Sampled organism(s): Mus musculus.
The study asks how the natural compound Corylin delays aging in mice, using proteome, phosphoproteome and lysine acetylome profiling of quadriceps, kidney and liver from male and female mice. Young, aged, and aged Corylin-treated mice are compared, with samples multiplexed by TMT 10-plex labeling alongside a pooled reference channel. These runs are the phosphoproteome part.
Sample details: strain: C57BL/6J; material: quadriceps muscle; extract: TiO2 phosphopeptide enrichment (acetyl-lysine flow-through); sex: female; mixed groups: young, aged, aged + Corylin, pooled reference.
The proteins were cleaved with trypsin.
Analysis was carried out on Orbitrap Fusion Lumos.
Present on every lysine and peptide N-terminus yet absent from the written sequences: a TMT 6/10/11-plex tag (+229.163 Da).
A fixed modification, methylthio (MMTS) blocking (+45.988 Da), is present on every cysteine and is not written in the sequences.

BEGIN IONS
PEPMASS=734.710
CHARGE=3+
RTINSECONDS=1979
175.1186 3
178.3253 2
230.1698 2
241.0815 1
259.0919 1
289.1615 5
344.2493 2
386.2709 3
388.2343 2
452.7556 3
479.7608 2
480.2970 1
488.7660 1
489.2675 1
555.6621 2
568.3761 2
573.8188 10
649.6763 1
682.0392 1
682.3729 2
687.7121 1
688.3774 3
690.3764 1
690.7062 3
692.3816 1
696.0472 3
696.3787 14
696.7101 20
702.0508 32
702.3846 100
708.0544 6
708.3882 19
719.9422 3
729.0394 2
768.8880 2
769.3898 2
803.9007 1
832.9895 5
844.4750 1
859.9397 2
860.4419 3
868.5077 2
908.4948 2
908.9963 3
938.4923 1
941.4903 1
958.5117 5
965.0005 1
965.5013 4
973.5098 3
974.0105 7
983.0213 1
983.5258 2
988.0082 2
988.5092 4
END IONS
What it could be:
  RLS[+79.9663]STSDIEEKENR: fair
  RLSSTS[+79.9663]DIEEKENR: speculative
  RLSS[+79.9663]TSDIEEKENR: speculative
  RLSST[+79.9663]SDIEEKENR: speculative
Protein: Protein phosphatase 1 regulatory subunit 12B (Ppp1r12b, Q8BG95); Organism: Mus musculus; Measured neutral mass: 2201.108 Da
Fragment assignments (first sequence):
175.1186 → y1
289.1615 → y2
388.2343 → y4++
452.7556 → y5++
573.8188 → y7++
768.8880 → y11++
386.2709 → b1
859.9397 → y13-H3PO4++
568.3761 → b3-H3PO4
958.5117 → b7-H3PO4
479.7608 → b7-H3PO4++
908.4948 → b12-H3PO4++
702.0508 → precursor-H3PO4+++
729.0394 → precursor-NH3+++
230.1698 → cleaved tag
769.3898 → y11++ iso1
860.4419 → y13-H3PO4++ iso1
908.9963 → b12-H3PO4++ iso1